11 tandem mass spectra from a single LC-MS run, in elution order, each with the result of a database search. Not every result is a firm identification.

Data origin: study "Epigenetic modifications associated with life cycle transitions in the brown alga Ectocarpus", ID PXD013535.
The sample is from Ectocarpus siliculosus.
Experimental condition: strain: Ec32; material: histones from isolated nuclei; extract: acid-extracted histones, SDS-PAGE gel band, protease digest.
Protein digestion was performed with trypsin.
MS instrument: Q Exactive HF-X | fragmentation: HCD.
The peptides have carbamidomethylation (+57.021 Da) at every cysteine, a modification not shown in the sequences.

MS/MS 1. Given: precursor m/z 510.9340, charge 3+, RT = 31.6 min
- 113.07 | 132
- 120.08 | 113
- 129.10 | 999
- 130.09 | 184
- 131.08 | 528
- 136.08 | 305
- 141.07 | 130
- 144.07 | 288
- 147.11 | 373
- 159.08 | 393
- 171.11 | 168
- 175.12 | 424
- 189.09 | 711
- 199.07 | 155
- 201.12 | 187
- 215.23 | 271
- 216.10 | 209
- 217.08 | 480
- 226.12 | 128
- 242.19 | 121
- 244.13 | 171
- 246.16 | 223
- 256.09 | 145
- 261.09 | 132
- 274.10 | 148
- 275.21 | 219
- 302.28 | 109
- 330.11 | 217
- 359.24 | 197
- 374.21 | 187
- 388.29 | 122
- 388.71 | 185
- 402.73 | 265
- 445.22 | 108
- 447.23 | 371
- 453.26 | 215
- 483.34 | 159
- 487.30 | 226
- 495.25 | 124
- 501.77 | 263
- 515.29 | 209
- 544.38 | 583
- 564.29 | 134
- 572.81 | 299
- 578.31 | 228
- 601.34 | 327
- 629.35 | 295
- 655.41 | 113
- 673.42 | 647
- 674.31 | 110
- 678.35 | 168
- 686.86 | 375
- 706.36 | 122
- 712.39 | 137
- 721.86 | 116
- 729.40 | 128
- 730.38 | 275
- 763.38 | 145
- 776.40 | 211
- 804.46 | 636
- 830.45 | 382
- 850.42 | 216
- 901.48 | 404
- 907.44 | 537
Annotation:
175.12: y1
246.16: y2
359.24: y3
487.30: y4
601.34: y5
729.40: y6
830.45: y7
901.48: y8
515.29: y9++
572.81: y10++
629.35: y11++
686.86: y12++
730.38: y13++
159.08: b2
274.10: b3
564.29: y10-NH3++
678.35: y12-NH3++
721.86: y13-NH3++
141.07: b2-H2O
256.09: b3-H2O
131.08: a2
Top candidate: ASDLDKATQNQLAR
Match probability: 99%
Alternative assignments: none
Intensity explained: 33%; Termini: one end was not made by the enzyme; Order taken from the database: none

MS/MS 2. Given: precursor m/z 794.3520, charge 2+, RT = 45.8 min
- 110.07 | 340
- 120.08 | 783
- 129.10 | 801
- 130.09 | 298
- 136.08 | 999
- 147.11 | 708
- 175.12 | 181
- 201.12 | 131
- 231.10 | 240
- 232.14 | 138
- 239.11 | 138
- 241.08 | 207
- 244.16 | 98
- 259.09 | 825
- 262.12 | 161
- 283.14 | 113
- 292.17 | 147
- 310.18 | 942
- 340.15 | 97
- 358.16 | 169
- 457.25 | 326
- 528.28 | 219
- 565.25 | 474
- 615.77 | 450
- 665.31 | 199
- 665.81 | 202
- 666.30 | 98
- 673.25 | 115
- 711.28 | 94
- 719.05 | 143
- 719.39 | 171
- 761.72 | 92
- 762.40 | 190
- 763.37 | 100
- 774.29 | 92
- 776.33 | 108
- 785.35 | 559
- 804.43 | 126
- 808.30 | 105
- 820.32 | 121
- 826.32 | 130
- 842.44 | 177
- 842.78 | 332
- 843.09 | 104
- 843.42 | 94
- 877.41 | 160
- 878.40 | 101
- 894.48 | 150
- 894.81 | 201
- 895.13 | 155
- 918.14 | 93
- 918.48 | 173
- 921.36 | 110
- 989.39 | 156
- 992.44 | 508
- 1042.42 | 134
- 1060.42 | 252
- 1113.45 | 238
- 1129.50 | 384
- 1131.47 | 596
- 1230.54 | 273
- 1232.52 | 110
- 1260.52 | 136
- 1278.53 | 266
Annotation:
147.11: y1
310.18: y2
457.25: y3
528.28: y4
877.41: y7
992.44: y8
1129.50: y9
565.25: y9++
1230.54: y10
615.77: y10++
665.31: y11++
259.09: b2
358.16: b3
826.32: b7
989.39: b8
1060.42: b9
1131.47: b10
1278.53: b11
129.10: y1-H2O
130.09: y1-NH3
292.17: y2-H2O
241.08: b2-H2O
340.15: b3-H2O
1042.42: b9-H2O
1113.45: b10-H2O
1260.52: b11-H2O
231.10: a2
785.35: prec-H2O++
201.12: internal VT
239.11: internal TH
110.07: imm(H)
120.08: imm(F)
136.08: imm(Y)
665.81: y11++ isotope
Top candidate: EEVTHDDYAAFYK
Match probability: 99%
Alternative assignments: none
Intensity explained: 76%; Termini: one end was not made by the enzyme; Order taken from the database: none

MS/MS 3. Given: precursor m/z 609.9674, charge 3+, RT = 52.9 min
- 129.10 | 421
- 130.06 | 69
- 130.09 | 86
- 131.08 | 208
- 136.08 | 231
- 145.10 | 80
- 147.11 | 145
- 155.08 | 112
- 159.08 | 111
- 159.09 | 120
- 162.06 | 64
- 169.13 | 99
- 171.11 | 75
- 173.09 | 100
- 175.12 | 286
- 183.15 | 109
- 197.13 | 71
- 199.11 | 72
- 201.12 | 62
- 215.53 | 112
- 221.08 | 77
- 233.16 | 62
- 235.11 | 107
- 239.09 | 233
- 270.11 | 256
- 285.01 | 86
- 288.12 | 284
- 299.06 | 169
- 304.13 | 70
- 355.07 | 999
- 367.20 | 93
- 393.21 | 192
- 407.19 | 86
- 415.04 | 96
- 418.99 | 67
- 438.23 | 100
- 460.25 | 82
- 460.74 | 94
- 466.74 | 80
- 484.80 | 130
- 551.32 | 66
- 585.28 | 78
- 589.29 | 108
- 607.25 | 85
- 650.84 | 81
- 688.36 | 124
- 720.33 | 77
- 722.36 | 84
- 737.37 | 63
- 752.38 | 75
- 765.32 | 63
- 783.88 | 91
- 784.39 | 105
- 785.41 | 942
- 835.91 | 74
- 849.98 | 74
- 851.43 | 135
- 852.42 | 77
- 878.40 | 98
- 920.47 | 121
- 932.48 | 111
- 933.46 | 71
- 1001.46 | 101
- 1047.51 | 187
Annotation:
147.11: y1
367.20: y3
438.23: y4
551.32: y5
737.37: y7
851.43: y8
722.36: y13++
159.08: b2
765.32: b7
878.40: b8
129.10: y1-H2O
130.09: y1-NH3
932.48: y9-H2O
933.46: y9-NH3
466.74: y9-H2O++
131.08: a2
136.08: imm(Y)
Top candidate: SAPEHQDLVNDALAYGK
Match probability: 98%
Alternative assignments: none
Intensity explained: 24%; Termini: one end was not made by the enzyme; Order taken from the database: S1-A2, P3-E4, H5-D7, D11-A12, Y15-G16

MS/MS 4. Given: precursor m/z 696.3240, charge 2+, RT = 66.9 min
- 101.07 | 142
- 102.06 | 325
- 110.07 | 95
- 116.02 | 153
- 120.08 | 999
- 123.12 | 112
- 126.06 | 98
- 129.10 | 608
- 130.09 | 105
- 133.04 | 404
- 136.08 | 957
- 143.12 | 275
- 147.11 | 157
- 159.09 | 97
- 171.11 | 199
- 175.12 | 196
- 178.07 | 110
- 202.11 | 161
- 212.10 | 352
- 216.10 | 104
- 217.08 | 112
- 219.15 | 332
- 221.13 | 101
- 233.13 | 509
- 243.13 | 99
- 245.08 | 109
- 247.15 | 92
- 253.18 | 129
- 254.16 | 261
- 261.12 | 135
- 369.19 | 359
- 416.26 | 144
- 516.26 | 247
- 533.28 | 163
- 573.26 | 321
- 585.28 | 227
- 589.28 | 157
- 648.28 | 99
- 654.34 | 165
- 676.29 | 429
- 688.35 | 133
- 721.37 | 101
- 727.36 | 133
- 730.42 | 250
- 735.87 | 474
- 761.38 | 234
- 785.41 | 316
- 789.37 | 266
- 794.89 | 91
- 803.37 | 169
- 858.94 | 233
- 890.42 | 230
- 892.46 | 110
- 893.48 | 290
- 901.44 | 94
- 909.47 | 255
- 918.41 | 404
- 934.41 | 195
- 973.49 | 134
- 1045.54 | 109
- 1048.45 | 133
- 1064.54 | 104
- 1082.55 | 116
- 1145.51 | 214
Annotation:
688.35: y6
1048.45: y9
1145.51: y10
573.26: y10++
247.15: b2
589.28: b5
803.37: b7
934.41: b8
585.28: b10-H2O++
219.15: a2
120.08: imm(F)
Top candidate: VFPNMDVMRPAD
Match probability: 70%
Alternative assignments: none

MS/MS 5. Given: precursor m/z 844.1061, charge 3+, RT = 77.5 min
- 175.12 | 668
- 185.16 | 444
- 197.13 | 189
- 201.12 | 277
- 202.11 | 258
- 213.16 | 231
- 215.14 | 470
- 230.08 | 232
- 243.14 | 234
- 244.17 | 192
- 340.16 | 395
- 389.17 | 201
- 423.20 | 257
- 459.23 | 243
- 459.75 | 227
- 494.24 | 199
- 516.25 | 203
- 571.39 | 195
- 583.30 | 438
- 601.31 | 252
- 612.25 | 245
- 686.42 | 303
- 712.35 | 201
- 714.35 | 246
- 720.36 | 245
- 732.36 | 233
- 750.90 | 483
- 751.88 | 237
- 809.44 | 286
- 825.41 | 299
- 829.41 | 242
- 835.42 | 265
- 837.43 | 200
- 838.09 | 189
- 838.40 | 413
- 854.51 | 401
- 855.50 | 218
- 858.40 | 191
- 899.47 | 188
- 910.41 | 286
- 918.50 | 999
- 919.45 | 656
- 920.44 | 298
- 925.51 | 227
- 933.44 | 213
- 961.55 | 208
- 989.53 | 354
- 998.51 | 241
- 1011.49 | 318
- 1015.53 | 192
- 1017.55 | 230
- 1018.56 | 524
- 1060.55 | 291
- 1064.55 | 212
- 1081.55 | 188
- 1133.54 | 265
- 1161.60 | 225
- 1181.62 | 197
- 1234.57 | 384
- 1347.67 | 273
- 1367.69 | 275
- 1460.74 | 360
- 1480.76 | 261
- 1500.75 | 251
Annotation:
918.50: y8
459.75: y8++
989.53: y9
1060.55: y10
1161.60: y11
1500.75: y15
750.90: y15++
899.47: y18++
213.16: b2
601.31: b6
732.36: b7
829.41: b8
583.30: b6-H2O
714.35: b7-H2O
185.16: a2
838.09: prec-NH3+++
340.16: internal PGGQ
459.23: internal PTIM(+15.99)
Top candidate: VIDSSVMPSIPGGQTAAPTIM(+15.99)IAEK at M+1
Match probability: 90%
Alternative assignments: none
Intensity explained: 32%; Order taken from the database: V1-I2, D3-V6, S9-I10, P11-Q14, P18-K25

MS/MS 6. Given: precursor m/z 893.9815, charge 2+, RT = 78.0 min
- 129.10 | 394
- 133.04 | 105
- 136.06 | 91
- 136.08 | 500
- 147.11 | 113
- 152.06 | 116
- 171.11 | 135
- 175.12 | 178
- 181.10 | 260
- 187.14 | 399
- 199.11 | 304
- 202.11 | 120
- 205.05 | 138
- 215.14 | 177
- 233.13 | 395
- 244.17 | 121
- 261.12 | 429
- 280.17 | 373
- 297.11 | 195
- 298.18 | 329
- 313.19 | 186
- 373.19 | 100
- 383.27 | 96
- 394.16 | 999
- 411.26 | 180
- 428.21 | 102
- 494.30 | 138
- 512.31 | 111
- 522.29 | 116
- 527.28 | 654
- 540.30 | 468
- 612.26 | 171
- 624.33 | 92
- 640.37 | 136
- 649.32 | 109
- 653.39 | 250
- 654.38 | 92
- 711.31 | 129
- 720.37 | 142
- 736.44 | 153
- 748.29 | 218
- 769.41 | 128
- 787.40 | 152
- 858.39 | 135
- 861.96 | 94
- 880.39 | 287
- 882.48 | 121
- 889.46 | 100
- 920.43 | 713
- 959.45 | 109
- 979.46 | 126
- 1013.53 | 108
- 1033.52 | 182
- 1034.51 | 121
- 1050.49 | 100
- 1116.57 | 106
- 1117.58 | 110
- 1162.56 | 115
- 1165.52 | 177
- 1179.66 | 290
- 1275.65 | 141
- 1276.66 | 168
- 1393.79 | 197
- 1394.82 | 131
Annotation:
297.11: y2
394.16: y3
920.43: y8
1033.52: y9
1162.56: y10
1275.65: y11
215.14: b2
512.31: b5
1393.79: b13
494.30: b5-H2O
187.14: a2
280.17: internal PTV-H2O
298.18: internal PTV
313.19: internal PSK
411.26: internal IPTV
428.21: internal PSKD
527.28: internal PSKDV
540.30: internal PTVLE
624.33: internal PSKDVP
653.39: internal PTVLEI
136.08: imm(Y)
1276.66: y11 isotope
Top candidate: TIPTVLEIPSKDVPYD
Match probability: 80%
Alternative assignments: none

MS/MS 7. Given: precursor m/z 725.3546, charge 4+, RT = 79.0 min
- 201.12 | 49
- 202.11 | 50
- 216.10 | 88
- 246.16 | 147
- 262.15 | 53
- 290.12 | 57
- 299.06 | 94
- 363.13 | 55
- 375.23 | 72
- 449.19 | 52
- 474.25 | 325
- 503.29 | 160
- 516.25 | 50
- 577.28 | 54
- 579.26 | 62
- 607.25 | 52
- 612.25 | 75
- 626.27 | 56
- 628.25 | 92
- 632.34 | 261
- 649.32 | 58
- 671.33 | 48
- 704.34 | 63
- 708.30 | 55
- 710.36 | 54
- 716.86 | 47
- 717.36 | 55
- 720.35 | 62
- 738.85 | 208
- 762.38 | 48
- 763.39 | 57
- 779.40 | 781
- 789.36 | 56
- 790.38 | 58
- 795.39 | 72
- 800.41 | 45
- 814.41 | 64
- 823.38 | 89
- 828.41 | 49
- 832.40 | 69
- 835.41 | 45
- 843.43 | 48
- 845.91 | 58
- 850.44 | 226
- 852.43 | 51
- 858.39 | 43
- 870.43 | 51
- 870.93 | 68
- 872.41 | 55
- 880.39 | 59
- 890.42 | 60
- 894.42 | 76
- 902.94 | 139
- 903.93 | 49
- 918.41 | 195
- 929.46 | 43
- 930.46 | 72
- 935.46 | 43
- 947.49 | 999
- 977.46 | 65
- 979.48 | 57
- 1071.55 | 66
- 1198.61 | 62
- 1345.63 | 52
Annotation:
262.15: y2
375.23: y3
503.29: y4
632.34: y5
779.40: y6
850.44: y7
947.49: y8
474.25: y8++
607.25: b6
708.30: b7
738.85: b14++
795.39: b15++
845.91: b16++
902.94: b18++
762.38: y6-NH3
930.46: y8-NH3
894.42: b18-NH3++
579.26: a6
201.12: internal VT
216.10: internal TGG
363.13: internal TGGM(+15.99)
Top candidate: AAMM(+31.99)GITGLVTHNFLTGGM(+15.99)PAFEQISR
Match probability: 45%
Alternative assignments: AAM(+31.99)MGITGLVTHNFLTGGM(+15.99)PAFEQISR 35%

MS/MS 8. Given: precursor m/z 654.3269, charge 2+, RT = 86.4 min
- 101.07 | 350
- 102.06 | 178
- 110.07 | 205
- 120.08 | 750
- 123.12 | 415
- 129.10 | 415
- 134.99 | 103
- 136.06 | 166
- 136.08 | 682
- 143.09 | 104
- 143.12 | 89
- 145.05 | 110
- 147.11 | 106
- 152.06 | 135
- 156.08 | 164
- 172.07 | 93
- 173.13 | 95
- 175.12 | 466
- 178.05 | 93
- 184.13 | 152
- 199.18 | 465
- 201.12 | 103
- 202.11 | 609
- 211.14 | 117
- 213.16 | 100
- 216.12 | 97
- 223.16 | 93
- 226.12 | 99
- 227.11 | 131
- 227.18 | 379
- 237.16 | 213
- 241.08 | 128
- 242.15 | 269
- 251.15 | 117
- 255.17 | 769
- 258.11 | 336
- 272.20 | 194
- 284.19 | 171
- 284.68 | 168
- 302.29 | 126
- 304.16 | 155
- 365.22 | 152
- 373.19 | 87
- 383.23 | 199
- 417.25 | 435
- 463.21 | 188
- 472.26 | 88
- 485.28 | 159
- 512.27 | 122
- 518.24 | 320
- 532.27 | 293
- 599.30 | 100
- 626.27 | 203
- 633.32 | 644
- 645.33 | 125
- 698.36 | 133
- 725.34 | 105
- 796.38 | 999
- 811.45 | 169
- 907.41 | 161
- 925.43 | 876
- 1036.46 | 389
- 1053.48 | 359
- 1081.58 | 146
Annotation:
175.12: y1
304.16: y2
417.25: y3
532.27: y4
633.32: y5
796.38: y6
925.43: y7
1053.48: y8
255.17: b2
383.23: b3
512.27: b4
907.41: y7-H2O
1036.46: y8-NH3
518.24: y8-H2O++
237.16: b2-H2O
365.22: b3-H2O
227.18: a2
645.33: prec-H2O++
242.15: internal LQ
258.11: internal QE
101.07: imm(Q)
102.06: imm(E)
136.08: imm(Y)
Top candidate: (+27.99)-LLQEYTDIER
Match probability: 85%
Alternative assignments: none
Intensity explained: 55%; Order taken from the database: L1-L2

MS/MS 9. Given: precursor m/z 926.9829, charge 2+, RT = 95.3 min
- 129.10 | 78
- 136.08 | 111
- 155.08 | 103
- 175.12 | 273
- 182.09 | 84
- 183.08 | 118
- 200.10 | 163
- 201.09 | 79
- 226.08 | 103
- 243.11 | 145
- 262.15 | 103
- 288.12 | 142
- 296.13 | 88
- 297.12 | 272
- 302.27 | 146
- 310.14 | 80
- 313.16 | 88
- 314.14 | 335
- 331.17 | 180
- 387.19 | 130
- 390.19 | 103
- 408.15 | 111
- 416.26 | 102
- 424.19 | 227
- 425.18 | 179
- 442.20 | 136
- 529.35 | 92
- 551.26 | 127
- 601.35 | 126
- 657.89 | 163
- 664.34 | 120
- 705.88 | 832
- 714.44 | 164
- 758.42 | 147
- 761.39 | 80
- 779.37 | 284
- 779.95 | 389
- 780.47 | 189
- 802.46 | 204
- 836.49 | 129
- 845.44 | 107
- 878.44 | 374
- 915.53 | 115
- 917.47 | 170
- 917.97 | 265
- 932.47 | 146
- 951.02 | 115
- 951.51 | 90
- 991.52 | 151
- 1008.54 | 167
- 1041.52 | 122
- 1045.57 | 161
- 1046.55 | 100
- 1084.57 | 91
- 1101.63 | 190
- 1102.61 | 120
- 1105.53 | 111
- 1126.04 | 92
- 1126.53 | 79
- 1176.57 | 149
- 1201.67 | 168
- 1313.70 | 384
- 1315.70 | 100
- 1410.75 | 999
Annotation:
175.12: y1
416.26: y3
529.35: y4
802.46: y6
1313.70: y10
1410.75: y11
705.88: y11++
200.10: b2
314.14: b3
442.20: b4
761.39: y12-NH3++
182.09: b2-H2O
183.08: b2-NH3
296.13: b3-H2O
297.12: b3-NH3
424.19: b4-H2O
425.18: b4-NH3
917.47: prec-H2O++
917.97: prec-NH3++
243.11: internal NQ
310.14: internal PPD
Top candidate: QANQPPDWICLLLQR at M+1
Match probability: 99%
Alternative assignments: none
Intensity explained: 46%; Order taken from the database: Q1-A2, P6-I9, C10-L11, L13-Q14

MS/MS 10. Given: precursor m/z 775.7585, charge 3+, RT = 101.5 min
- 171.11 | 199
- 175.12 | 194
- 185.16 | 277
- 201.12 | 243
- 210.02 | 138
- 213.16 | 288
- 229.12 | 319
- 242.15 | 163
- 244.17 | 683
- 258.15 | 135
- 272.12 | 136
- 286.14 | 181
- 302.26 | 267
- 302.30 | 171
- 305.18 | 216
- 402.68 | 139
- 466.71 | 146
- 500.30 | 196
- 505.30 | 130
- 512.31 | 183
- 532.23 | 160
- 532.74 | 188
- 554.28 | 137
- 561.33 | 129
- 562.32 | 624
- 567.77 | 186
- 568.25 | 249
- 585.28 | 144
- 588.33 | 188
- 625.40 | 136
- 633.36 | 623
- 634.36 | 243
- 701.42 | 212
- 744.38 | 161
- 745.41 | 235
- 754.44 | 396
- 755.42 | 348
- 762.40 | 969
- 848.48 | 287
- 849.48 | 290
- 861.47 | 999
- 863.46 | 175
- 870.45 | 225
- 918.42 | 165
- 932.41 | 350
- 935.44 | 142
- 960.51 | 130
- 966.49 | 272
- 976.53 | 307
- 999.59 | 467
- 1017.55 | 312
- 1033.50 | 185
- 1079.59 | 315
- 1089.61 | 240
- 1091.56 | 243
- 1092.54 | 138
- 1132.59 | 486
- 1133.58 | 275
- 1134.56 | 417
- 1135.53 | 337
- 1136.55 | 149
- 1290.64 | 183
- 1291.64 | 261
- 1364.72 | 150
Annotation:
305.18: y3
505.30: y5
562.32: y6
633.36: y7
762.40: y8
861.47: y9
1017.55: y11
1132.59: y12
213.16: b2
512.31: b5
625.40: b6
754.44: b7
1079.59: b10
1364.72: b13
201.12: y2-NH3
744.38: y8-H2O
185.16: a2
258.15: internal GSL
272.12: internal DGV
286.14: internal IDG
554.28: internal PDLID
Top candidate: LVLEGLEPDLIDGVVEAGSLSAK at M+1
Match probability: 99%
Alternative assignments: none
Intensity explained: 41%; Order taken from the database: L1-V2, L3-G5, P8-L10, S19-L20, S21-K23

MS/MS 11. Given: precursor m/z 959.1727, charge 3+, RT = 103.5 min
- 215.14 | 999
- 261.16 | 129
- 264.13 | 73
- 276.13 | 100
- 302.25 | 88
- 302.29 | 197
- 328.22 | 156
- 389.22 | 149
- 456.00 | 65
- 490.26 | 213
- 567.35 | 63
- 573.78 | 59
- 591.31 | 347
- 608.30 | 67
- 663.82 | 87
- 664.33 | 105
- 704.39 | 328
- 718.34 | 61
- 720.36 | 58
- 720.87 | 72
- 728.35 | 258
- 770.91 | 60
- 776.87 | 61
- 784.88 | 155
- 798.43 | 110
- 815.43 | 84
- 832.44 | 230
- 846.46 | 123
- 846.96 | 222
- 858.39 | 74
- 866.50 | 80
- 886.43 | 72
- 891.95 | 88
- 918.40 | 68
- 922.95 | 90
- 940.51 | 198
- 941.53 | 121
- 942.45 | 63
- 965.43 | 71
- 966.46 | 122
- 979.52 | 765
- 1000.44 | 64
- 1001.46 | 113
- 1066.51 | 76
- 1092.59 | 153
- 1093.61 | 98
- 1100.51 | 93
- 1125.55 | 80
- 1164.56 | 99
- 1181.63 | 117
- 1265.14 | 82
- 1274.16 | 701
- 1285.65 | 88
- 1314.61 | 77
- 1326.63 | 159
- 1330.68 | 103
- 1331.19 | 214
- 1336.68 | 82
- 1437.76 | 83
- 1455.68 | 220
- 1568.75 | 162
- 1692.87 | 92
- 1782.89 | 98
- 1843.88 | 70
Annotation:
261.16: y3
389.22: y4
490.26: y5
591.31: y6
704.39: y7
832.44: y8
979.52: y9
1092.59: y10
1336.68: y12
1125.55: y20++
1274.16: y23++
1330.68: y24++
215.14: b2
328.22: b3
1782.89: b16
891.95: b16++
815.43: y8-NH3
1265.14: y23-H2O++
1437.76: prec++
276.13: internal FQ
1331.19: y24++ isotope
Top candidate: TLLPLSIRGIEDETDEIFQLTTQGGK at M+1
Match probability: 90%
Alternative assignments: none
Intensity explained: 54%; Order taken from the database: T1-L2, P4-S6, I7-T14, D15-E16, G24-K26